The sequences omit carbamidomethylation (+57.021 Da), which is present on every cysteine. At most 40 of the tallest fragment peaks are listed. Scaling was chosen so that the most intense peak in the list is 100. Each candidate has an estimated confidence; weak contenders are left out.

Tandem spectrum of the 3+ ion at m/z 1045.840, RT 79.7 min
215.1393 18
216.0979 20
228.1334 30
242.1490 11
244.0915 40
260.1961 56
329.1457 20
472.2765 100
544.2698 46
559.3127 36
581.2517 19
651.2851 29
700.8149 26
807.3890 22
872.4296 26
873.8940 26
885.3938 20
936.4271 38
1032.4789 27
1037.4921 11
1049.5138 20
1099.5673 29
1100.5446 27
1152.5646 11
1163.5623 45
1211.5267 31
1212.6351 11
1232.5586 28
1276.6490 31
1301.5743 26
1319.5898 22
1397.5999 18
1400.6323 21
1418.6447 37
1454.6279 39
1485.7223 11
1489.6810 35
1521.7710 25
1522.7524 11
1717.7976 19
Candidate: KSAGAEPDEFEASVAQELLNLEM[+15.9949]TSPDLK (high)
Mods: oxidation on M23 | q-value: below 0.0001 | From protein: 40S ribosomal protein S7 (PHATRDRAFT_31073, B7GDN5) | Neutral mass: 3134.498 Da | Order not shown by the fragments: K1-E6, P7-E9, Q16-E17, M23-T24, P26-D27, L28-K29
Matched peaks: 260.20: y2, 472.28: y4, 559.31: y5, 807.39: y7, 936.43: y8, 1049.51: y9, 1163.56: y10, 1276.65: y11, 544.27: b6, 885.39: b9, 1032.48: b10, 581.25: b11(2+), 1232.56: b12, 1319.59: b13, 1418.64: b14, 1489.68: b15, 873.89: b17(2+), 1100.54: b21(2+), 1099.57: y10-CH4SO, 1301.57: b13-H2O, 651.29: b13-H2O(2+), 1400.63: b14-H2O, 700.81: b14-H2O(2+), 216.10: SAG internal, 228.13: LN internal, 329.15: AQE internal

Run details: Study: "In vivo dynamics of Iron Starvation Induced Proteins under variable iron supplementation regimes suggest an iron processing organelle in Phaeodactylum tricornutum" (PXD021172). The sample was taken from Phaeodactylum tricornutum. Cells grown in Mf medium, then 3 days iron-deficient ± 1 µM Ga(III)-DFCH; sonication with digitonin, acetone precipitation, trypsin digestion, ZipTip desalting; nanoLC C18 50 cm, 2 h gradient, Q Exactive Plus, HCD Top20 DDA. Enzyme used for proteolysis: trypsin. Instrument of acquisition: Q Exactive Plus.